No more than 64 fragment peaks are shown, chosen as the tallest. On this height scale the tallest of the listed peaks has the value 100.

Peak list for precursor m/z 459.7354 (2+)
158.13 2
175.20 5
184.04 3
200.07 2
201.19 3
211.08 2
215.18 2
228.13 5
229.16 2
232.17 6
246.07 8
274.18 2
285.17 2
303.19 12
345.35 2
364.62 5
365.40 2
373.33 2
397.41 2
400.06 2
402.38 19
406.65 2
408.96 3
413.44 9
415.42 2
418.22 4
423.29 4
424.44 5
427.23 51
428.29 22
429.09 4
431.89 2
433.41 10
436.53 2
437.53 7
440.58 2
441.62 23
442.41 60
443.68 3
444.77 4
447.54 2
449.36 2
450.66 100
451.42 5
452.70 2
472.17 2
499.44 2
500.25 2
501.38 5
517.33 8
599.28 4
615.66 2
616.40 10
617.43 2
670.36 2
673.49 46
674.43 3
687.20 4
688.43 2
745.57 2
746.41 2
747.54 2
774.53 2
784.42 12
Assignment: [+57.0215]-STGDVVAGR
Match confidence: 55%
Peak assignments: 158.13 = y1-NH3+ | 175.20 = y1+ | 215.18 = y2-NH3+ | 228.13 = b2-H2O+ | 232.17 = y2+ | 303.19 = b3+ or y3+ | 402.38 = y4+ | 418.22 = b4+ | 450.66 = parent-H2O++ | 501.38 = y5+ | 517.33 = b5+ | 616.40 = y6+ or b6+ | 673.49 = y7+ | 674.43 = y7+ isotope

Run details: This sample is of Mus musculus origin. Conditions of this sample: run type: fraction series; material: bone marrow-derived macrophage conditioned medium; medium: serum-free medium; time: 24 hours culture; extract: SDS-PAGE gel slices, in-gel trypsin digest. Proteolysis: trypsin. Measured on LTQ Orbitrap. Expect fragment mass errors of up to 0.5 m/z.